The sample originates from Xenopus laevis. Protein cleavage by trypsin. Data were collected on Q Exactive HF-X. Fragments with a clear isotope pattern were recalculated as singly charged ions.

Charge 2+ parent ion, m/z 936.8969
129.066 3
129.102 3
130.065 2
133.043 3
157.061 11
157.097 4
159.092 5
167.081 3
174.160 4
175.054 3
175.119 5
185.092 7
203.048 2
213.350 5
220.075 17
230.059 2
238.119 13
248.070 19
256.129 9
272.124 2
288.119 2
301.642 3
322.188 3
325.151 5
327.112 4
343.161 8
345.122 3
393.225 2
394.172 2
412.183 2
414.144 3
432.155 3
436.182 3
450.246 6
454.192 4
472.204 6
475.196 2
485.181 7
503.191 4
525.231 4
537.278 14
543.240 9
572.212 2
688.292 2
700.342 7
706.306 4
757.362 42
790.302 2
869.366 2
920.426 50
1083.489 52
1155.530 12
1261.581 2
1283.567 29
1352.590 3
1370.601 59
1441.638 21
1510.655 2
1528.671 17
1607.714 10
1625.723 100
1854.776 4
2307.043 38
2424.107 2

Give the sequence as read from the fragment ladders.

The precursor has m/z 936.8969 and charge 2+, which gives a neutral mass of 1871.779 Da.

y series, read from the C-terminus, starting from water plus a proton (19.018):
y1 175.119: +156.101 = R
y2 322.188: +147.069 = F
y3 393.225: +71.037 = A
y4 450.246: +57.021 = G
y5 537.278: +87.032 = S
y6 700.342: +163.064 = Y
y7 757.362: +57.020 = G
y8 920.426: +163.064 = Y
y9 1083.489: +163.063 = Y
y11 1283.567: +200.078 = a gap that could be A + E
y12 1370.601: +87.034 = S
y13 1441.638: +71.037 = A
y14 1528.671: +87.033 = S
y15 1625.723: +97.052 = P
Intact peptide (MH+) less the final y ion: 247.06 = a gap that could be C(+57.02) + S

b series | from N-terminus | start H+ (1.007):
b2 248.070: +247.063 = a gap that could be C(+57.02) + S
b3 345.122: +97.052 = P
b4 432.155: +87.033 = S
b5 503.191: +71.036 = A
b? 790.302: +287.111 = a gap that could be T + W

Reading, N- to C-terminus: {247.063}PSAS{200.078}YYGYSGAFR (unresolved stretches are given as masses).

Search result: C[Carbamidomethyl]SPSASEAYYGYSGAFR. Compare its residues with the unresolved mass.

C[Carbamidomethyl]S accounts for the 247.063 gap (calc. 247.063).
EA accounts for the 200.078 gap (calc. 200.080).
The peptide's calculated mass is 1871.778 Da.

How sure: secure
Ion assignments: 175.119 is y1+ | 322.188 is y2+ | 393.225 is y3+ | 450.246 is y4+ | 537.278 is y5+ | 700.342 is y6+ | 757.362 is y7+ | 920.426 is y8+ | 1083.489 is y9+ | 1283.567 is y11+ | 1370.601 is y12+ | 1441.638 is y13+ | 1528.671 is y14+ | 1625.723 is y15+ | 248.070 is b2+ | 345.122 is b3+ | 432.155 is b4+ | 503.191 is b5+ | 790.302 is b8+ | 1352.590 is y12-H2O+ | 1510.655 is y14-H2O+ | 1607.714 is y15-H2O+ | 230.059 is b2-H2O+ | 327.112 is b3-H2O+ | 414.144 is b4-H2O+ | 485.181 is b5-H2O+ | 572.212 is b6-H2O+ | 133.043 is a1+ | 220.075 is a2+ | 475.196 is a5+ | 129.066 is int. GA | 157.097 is int. SP-CO | 167.081 is int. SP-H2O | 185.092 is int. SP | 238.119 is int. PSA-H2O | 256.129 is int. PSA | 272.124 is int. SPS | 288.119 is int. ASE | 343.161 is int. SPSA | 472.204 is int. PSASE | 543.240 is int. PSASEA